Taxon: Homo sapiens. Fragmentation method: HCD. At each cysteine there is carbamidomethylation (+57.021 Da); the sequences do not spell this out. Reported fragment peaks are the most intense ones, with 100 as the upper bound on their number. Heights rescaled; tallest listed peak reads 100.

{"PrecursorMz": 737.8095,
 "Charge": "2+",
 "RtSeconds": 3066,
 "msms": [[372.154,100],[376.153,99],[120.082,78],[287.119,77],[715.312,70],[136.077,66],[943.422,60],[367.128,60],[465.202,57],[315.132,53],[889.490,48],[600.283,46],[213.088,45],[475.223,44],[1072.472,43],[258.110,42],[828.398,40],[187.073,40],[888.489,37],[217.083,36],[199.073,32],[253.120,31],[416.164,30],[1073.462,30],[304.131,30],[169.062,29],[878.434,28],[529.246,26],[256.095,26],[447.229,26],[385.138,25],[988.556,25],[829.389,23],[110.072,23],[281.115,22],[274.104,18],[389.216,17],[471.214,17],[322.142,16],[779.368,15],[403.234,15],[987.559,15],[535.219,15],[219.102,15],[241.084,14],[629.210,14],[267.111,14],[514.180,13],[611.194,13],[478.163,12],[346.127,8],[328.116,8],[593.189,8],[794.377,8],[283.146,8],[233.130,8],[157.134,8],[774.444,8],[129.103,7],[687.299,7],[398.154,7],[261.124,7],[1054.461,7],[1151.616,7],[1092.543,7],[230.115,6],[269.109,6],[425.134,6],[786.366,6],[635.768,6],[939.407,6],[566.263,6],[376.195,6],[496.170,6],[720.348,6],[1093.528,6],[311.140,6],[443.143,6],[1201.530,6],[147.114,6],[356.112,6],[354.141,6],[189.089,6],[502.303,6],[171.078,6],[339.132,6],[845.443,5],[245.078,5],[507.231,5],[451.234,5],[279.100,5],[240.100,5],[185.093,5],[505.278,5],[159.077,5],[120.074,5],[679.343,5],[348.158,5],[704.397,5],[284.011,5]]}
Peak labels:
- y(2) +HM, 287.119
- y(3) +E, 416.164
- y(4) +L, 529.246
- y(5) +A, 600.283
- y(6) +D, 715.312
- y(7) +L, 828.398
- y(8) +D, 943.422
- y(9) +E, 1072.472
- b(2) +EG, 187.073
- b(3) +S, 274.104
- y(2)-H2O, 269.109
- y(3)-H2O, 398.154
- y(9)-H2O, 1054.461
- y(11)-H2O 2+, 635.768
- b(2)-H2O, 169.062
- b(3)-H2O, 256.095
- b(4)-H2O, 385.138
- b(5)-H2O, 514.180
- b(6)-H2O, 629.210
- a(2), 159.077
- int SEE-H2O, 328.116
- int SEE, 346.127
- int ALEH, 451.234
- Imm-H, 110.072
Sequences that fit: {"EGSEEDLDALEHM": "very high, 99%"}
Modified residues: none
Monoisotopic mass: 1473.5930 Da
Error: +7.8 ppm
Bonds covered: 10 of 12
From protein: Caspase-14 (CASP14, P31944)
Taxon: Homo sapiens
Measured neutral mass: 1473.604 Da
Residues whose order the peaks leave open: E1-G2, H12-M13